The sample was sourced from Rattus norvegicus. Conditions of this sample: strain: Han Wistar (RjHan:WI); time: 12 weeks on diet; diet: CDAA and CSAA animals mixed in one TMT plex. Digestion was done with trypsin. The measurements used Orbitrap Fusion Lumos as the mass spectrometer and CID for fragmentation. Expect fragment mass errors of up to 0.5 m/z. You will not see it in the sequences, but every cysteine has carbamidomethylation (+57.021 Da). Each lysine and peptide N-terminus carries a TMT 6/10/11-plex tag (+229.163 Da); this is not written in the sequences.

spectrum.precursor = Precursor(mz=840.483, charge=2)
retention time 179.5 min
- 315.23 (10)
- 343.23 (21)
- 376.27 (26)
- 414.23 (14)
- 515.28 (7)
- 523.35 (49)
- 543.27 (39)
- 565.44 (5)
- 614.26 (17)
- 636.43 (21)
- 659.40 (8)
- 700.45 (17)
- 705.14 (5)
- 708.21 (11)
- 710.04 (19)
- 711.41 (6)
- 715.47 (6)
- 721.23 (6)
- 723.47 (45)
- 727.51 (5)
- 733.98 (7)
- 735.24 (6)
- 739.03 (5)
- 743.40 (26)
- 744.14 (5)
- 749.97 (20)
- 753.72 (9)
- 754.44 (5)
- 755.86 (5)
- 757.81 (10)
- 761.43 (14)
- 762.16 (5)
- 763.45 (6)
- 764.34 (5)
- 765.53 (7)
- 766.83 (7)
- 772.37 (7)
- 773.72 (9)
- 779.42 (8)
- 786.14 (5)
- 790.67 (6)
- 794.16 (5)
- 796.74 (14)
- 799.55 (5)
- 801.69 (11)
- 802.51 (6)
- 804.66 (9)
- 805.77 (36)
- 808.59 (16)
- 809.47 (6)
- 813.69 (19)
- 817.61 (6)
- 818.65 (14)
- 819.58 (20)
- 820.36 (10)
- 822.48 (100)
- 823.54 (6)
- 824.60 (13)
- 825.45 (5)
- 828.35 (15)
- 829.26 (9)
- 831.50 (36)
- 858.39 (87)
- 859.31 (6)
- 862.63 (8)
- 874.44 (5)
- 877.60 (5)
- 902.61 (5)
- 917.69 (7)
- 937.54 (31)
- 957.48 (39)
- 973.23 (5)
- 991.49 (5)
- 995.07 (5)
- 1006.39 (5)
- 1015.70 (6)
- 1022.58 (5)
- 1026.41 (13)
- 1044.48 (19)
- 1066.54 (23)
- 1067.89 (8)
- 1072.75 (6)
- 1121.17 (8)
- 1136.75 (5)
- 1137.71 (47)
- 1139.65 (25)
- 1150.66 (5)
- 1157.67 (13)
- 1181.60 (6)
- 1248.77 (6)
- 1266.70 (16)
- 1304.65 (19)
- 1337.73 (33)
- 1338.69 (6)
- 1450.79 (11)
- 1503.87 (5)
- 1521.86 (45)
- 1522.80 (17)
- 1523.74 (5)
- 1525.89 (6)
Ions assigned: 376.27 is y1, 523.35 is y2, 636.43 is y3, 723.47 is y4, 822.48 is y5, 937.54 is y6, 1066.54 is y7, 1137.71 is y8, 1266.70 is y9, 1337.73 is y10, 343.23 is b1, 414.23 is b2, 543.27 is b3, 614.26 is b4, 743.40 is b5, 858.39 is b6, 957.48 is b7, 1044.48 is b8, 1157.67 is b9, 1304.65 is b10, 1026.41 is b8-H2O, 1139.65 is b9-H2O, 315.23 is a1, 515.28 is a3, 715.47 is a5, 831.50 is precursor-H2O++, 823.54 is y5 M+1, 859.31 is b6 M+1, 1338.69 is y10 M+1
Best match: LAEAEDVSIFK - confident, 99%
Intensity explained: 55%; Backbone bonds with an ion: 10 of 10; Precursor neutral mass: 1678.951 Da; Stretches of unproven order: none